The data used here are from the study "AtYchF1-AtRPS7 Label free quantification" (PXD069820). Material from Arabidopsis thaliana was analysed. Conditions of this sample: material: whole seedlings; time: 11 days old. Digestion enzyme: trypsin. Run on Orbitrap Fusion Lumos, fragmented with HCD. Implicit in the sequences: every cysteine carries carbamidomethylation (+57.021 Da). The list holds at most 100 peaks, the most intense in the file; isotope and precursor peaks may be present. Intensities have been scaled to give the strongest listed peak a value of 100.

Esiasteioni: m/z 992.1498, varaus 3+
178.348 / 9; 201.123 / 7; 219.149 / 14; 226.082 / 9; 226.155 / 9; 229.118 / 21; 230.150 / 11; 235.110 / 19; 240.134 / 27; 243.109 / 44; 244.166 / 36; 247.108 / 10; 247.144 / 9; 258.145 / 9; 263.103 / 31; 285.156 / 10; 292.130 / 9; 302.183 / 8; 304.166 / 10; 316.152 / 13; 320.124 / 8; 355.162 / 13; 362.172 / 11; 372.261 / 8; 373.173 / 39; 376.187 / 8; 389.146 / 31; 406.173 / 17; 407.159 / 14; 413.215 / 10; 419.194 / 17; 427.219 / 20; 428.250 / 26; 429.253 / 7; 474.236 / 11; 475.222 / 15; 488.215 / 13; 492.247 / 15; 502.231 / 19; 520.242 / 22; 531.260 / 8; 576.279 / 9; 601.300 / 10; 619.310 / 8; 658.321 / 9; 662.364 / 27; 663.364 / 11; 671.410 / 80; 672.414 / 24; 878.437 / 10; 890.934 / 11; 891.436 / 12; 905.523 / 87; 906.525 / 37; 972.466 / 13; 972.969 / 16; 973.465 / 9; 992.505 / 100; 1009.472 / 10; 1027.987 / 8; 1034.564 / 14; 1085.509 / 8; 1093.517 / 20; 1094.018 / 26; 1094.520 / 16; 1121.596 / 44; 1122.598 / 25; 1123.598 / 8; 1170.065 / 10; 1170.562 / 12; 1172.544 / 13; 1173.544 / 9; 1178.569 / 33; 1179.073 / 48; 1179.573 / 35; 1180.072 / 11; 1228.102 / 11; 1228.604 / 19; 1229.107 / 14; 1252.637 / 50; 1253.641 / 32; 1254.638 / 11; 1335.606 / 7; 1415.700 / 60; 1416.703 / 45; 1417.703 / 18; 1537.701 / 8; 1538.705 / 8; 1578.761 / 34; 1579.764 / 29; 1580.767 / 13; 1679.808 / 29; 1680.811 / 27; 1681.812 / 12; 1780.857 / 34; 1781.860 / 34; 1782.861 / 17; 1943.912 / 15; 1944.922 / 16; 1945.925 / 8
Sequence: GSIDFVGINQYTTYYMSEPHPTTKPK - 99%
Chemical formula: C135H200N32O42S
Calculated monoisotopic mass: 2973.4219 Da
Precursor mass error: +1.9 ppm
Neutral mass: 2973.428 Da
Fragment ions:
| m/z | ion |
|---|---|
| 201.123 | internal SI |
| 219.149 | internal FV-CO |
| 226.155 | y2-H2O |
| 229.118 | internal ID |
| 230.150 | a3 |
| 235.110 | internal DF-CO |
| 240.134 | b3-H2O |
| 243.109 | internal NQ |
| 244.166 | y2 |
| 247.144 | internal FV |
| 258.145 | b3 |
| 263.103 | internal DF |
| 285.156 | internal GIN |
| 292.130 | internal QY |
| 304.166 | internal FVG |
| 316.152 | internal SID |
| 355.162 | b4-H2O |
| 362.172 | internal DFV |
| 372.261 | y3 |
| 373.173 | b4 |
| 376.187 | internal IDF |
| 406.173 | internal NQY |
| 413.215 | internal GINQ |
| 419.194 | internal DFVG |
| 428.250 | internal PTTK |
| 429.253 | internal PTTK isotope |
| 492.247 | a5 |
| 502.231 | b5-H2O |
| 520.242 | b5 |
| 601.300 | b6-H2O |
| 619.310 | b6 |
| 658.321 | b7-H2O |
| 662.364 | internal PHPTTK |
| 663.364 | internal PHPTTK isotope |
| 671.410 | y6 |
| 672.414 | y6 isotope |
| 890.934 | y15 2+ |
| 891.436 | y15 2+ isotope |
| 905.523 | y8 |
| 906.525 | y8 isotope |
| 972.466 | y16 2+ |
| 972.969 | y16 2+ isotope |
| 973.465 | y16 2+ 2nd isotope |
| 1027.987 | y17-NH3 2+ |
| 1034.564 | y9 |
| 1093.517 | y18 2+ |
| 1094.018 | y18 2+ isotope |
| 1094.520 | y18 2+ 2nd isotope |
| 1121.596 | y10 |
| 1122.598 | y10 isotope |
| 1123.598 | y10 2nd isotope |
| 1170.065 | y20-NH3 2+ |
| 1170.562 | y20-NH3 2+ isotope |
| 1178.569 | y20 2+ |
| 1179.073 | y20 2+ isotope |
| 1179.573 | y20 2+ 2nd isotope |
| 1180.072 | y20 2+ 3rd isotope |
| 1228.102 | y21 2+ |
| 1228.604 | y21 2+ isotope |
| 1229.107 | y21 2+ 2nd isotope |
| 1252.637 | y11 |
| 1253.641 | y11 isotope |
| 1254.638 | y11 2nd isotope |
| 1415.700 | y12 |
| 1416.703 | y12 isotope |
| 1417.703 | y12 2nd isotope |
| 1578.761 | y13 |
| 1579.764 | y13 isotope |
| 1580.767 | y13 2nd isotope |
| 1679.808 | y14 |
| 1680.811 | y14 isotope |
| 1681.812 | y14 2nd isotope |
| 1780.857 | y15 |
| 1781.860 | y15 isotope |
| 1782.861 | y15 2nd isotope |
| 1943.912 | y16 |
| 1944.922 | y16 isotope |
| 1945.925 | y16 2nd isotope |